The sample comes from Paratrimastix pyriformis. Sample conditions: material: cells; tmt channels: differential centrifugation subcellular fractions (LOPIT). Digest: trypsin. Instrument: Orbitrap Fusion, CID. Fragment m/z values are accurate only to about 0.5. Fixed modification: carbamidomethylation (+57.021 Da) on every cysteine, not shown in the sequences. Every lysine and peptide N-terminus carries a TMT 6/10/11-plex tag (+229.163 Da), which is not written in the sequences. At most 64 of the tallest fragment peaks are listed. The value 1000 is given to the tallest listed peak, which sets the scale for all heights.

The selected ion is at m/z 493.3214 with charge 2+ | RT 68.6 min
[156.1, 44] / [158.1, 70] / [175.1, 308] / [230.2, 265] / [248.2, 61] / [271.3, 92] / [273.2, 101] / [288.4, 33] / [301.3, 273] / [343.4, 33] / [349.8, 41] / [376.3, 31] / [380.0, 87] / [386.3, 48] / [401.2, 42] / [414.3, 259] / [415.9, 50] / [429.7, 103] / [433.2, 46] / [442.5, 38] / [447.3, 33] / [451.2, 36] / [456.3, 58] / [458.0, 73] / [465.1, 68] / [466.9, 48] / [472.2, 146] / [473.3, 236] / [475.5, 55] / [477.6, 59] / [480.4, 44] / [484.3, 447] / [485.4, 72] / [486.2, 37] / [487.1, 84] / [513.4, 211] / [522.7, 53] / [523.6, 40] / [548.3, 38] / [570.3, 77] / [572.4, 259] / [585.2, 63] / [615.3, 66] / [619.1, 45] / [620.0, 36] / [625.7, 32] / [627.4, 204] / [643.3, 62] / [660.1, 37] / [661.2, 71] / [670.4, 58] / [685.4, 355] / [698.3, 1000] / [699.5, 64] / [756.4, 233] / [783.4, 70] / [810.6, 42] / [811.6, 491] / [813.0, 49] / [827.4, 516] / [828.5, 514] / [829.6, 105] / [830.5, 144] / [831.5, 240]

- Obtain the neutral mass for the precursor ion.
  The m/z less the proton mass (1.00728), all multiplied by 2, is 984.628 Da.

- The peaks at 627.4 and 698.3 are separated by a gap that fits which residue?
  The difference is 70.9, which corresponds to alanine (A), residue mass 71.0.

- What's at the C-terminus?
  Residue: arginine (R).

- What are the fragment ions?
  175.1 is y1, 473.3 is y5, 572.4 is y6, 685.4 is y7, 301.3 is b1, 414.3 is b2, 513.4 is b3, 570.3 is b4, 627.4 is b5, 698.3 is b6, 811.6 is b7, 158.1 is y1-NH3, 456.3 is y5-NH3, 273.2 is a1, 386.3 is a2, 484.3 is p-H2O 2+, 699.5 is b6 iso1

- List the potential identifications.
  ALVGGAIR (prob. 99%)

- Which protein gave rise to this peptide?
  Right handed beta helix domain-containing protein (PAPYR_4269, A0ABQ8UK05), residues 514 to 521.

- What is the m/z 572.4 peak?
  m/z 572.4 is assigned as y6, that is, the last 6 residues (VGGAIR), charge 1+.